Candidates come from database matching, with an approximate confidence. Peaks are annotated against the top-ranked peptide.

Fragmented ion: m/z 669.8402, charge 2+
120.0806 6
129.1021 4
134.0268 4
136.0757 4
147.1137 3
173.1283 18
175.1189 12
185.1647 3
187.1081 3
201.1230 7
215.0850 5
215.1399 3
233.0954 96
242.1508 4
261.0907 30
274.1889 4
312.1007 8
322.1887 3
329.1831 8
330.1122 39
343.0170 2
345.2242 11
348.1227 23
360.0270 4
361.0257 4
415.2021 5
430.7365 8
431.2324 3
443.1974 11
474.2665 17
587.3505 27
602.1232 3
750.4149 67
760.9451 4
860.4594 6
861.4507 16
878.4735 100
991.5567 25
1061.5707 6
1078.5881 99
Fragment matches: a1 = 134.0268 | imm(Y) = 136.0757 | internal-SI-CO = 173.1283 | y1 = 175.1189 | internal-VS = 187.1081 | internal-SI = 201.1230 | a2 = 233.0954 | internal-IQ = 242.1508 | b2 = 261.0907 | y2 = 274.1889 | internal-SIQ = 329.1831 | b3-H2O = 330.1122 | y3 = 345.2242 | b3 = 348.1227 | y7-H2O++ = 430.7365 | b4-H2O = 443.1974 | y4 = 474.2665 | y5 = 587.3505 | y6 = 750.4149 | y7-H2O = 860.4594 | y7-NH3 = 861.4507 | y7 = 878.4735 | y8 = 991.5567 | y9-NH3 = 1061.5707 | y9 = 1078.5881
Proposed sequence: C[Carboxymethyl]VSIQYLEAVR
Chance of being right: 99%
Lower-ranked matches: none in contention
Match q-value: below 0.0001 | Measured neutral mass: 1337.666 Da | Order not shown by the fragments: C1-V2

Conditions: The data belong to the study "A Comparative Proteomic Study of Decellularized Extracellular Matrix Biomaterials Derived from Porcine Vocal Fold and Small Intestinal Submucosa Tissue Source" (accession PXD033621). The biological source of the sample is Sus scrofa. Sample details: material: vocal fold; treatment: native (not decellularized). Protein digestion was performed with trypsin. The instrument was Orbitrap Fusion.